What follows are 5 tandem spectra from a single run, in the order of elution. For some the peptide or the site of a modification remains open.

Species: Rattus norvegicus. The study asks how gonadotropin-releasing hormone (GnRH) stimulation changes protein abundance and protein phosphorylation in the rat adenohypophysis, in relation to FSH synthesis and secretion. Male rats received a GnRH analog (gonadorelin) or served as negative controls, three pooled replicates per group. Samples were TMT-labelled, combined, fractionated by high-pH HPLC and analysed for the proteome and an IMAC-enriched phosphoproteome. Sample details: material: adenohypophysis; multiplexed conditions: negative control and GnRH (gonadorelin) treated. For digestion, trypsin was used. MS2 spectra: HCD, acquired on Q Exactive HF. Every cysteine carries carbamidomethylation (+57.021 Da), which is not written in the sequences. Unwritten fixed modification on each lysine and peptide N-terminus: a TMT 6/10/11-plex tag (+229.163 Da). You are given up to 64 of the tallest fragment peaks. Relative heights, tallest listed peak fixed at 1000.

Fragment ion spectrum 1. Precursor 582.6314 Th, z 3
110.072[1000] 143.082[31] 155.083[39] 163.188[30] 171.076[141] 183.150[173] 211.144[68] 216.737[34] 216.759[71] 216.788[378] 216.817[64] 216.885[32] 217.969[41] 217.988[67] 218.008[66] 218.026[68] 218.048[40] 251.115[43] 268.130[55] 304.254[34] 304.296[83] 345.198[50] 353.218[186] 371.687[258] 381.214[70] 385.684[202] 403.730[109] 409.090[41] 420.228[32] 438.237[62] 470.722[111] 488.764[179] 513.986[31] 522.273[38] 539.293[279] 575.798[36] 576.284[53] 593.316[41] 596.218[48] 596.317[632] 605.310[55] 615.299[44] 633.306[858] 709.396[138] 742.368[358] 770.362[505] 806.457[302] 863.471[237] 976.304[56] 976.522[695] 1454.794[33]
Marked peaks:
110.072,Imm-H
633.306,b5
976.522,y10
596.317,y6
770.362,b6
742.368,a6
806.457,y8
539.293,y5
863.471,y9
385.684,b6++
488.764,y10++
183.150,internal PI-CO
171.076,internal P(+15.99)G
709.396,y7
470.722,b8++
403.730,y8++
381.214,internal P(+15.99)GPI
211.144,internal PI
438.237,internal P(+15.99)GPIG
605.310,a5
268.130,internal P(+15.99)GP
576.284,b4
345.198,b1
615.299,b5-H2O
251.115,internal HP(+15.99)
155.083,internal GP
522.273,y5-NH3
575.798,b10++
143.082,internal P(+15.99)G-CO
Candidates, best first:
1. DGSSGHP(+15.99)GPIGPP(+15.99)GPR [0.65]

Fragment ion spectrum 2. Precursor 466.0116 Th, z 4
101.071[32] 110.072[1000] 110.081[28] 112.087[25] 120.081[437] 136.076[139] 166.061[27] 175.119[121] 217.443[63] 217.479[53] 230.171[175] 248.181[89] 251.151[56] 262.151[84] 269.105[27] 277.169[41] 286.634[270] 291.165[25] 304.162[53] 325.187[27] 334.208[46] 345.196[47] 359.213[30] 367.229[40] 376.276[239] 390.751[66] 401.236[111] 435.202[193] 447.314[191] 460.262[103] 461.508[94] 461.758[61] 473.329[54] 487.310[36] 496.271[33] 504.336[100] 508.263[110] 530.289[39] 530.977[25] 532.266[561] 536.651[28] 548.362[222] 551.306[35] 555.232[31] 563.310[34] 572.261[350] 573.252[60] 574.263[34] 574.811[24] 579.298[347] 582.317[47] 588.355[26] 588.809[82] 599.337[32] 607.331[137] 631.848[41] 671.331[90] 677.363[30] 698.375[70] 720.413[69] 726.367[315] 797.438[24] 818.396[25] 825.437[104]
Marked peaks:
110.072,Imm-H
376.276,y1
548.362,y3
447.314,y2
230.171,whole tag
401.236,b2
461.508,parent-H2O++++
390.751,y5-H2O++
461.758,parent-NH3++++
582.317,y8++
334.208,y4-H2O++
631.848,y9++
599.337,b4
Candidates, best first:
1. GNPTVEVDLHTAK with a sodium ion in place of a proton (+21.982 Da); the site is not settled [0.90]

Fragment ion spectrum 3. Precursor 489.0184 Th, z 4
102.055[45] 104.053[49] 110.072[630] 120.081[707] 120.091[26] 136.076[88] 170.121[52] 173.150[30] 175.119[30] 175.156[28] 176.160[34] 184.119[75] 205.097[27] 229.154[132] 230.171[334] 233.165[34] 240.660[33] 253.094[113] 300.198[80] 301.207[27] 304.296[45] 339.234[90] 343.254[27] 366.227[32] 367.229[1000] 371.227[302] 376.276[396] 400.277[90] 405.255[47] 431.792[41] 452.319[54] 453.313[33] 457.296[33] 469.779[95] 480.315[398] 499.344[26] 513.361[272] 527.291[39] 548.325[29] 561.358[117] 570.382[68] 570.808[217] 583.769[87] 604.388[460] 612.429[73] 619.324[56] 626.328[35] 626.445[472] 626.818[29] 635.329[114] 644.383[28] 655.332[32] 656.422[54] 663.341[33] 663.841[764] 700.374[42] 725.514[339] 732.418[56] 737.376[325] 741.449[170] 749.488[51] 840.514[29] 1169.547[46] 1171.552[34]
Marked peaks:
367.229,b1
663.841,y10++
120.081,Imm-F
110.072,Imm-H
480.315,b2
376.276,y1
230.171,whole tag
737.376,y11++
570.808,y8++
561.358,y3
635.329,y9++
339.234,a1
583.769,b8++
184.119,b1++
452.319,a2
102.055,Imm-E
527.291,y7++
626.328,y9-H2O++
240.660,b2++
655.332,y10-NH3++
626.818,y9-NH3++
205.097,internal FG
Candidates, best first:
1. HIFGESDELIGQK + a sodium ion in place of a proton (+21.982 Da) (site open) [0.90]

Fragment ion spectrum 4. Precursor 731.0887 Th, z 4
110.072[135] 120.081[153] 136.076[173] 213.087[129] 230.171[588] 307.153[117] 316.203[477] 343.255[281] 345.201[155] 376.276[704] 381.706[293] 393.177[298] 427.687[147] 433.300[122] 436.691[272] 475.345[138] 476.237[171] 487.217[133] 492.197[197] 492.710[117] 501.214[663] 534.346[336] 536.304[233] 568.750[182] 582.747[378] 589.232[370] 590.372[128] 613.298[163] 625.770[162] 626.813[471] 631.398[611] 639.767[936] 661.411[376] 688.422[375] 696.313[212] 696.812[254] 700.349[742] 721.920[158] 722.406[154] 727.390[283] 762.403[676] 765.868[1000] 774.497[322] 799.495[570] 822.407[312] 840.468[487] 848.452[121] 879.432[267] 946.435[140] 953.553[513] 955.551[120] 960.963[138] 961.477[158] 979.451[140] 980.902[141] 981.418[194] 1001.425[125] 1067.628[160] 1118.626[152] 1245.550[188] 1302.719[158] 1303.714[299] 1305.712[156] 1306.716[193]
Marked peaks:
765.868,y12++
639.767,b9++
700.349,y11++
376.276,y1
501.214,b7++
631.398,y4
230.171,whole tag
316.203,y4++
626.813,y10++
582.747,b8++
688.422,y5
534.346,y3
822.407,y13++
393.177,b5++
436.691,b6++
879.432,y14++
696.812,b10++ iso1
696.313,b10++
136.076,Imm-Y
476.237,b2
613.298,b3
345.201,b1
120.081,Imm-F
427.687,b6-H2O++
980.902,b15++
960.963,y15++
110.072,Imm-H
1001.425,b7
848.452,y6
307.153,b3++
Candidates, best first:
1. DMHGDSEYNIMFGPDICGPGTK + a sodium ion in place of a proton (+21.982 Da) (site open) [0.90]
Protein: Calreticulin (Calr, P18418)
Protein's organism: Rattus norvegicus

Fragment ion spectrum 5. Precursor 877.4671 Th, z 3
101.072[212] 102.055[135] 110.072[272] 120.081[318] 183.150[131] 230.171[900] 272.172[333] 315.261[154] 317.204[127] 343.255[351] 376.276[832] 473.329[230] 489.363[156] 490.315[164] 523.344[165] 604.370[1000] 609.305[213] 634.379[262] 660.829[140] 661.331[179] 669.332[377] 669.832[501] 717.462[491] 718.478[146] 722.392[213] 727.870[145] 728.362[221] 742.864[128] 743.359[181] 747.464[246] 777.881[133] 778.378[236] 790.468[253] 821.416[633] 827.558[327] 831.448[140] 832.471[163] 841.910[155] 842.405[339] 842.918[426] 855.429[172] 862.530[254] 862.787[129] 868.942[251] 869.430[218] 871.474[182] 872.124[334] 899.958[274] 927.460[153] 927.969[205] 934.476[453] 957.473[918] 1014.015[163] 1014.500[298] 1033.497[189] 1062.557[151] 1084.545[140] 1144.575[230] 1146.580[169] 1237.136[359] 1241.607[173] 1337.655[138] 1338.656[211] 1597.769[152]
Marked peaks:
604.370,y3
957.473,y14++
230.171,whole tag
376.276,y1
717.462,b4
343.255,b1
120.081,Imm-F
1014.500,y15++
1144.575,y17++
101.072,Imm-Q
871.474,parent-H2O+++
490.315,b2
832.471,y5
315.261,a1
1062.557,y7
727.870,y10++
102.055,Imm-E
Candidates, best first:
1. LFLNETQTQEITEDIPMK + a sodium ion in place of a proton (+21.982 Da) (site open) [0.90]
Protein: Isoleucine--tRNA ligase, cytoplasmic (Iars1, F1LS86)
Protein's organism: Rattus norvegicus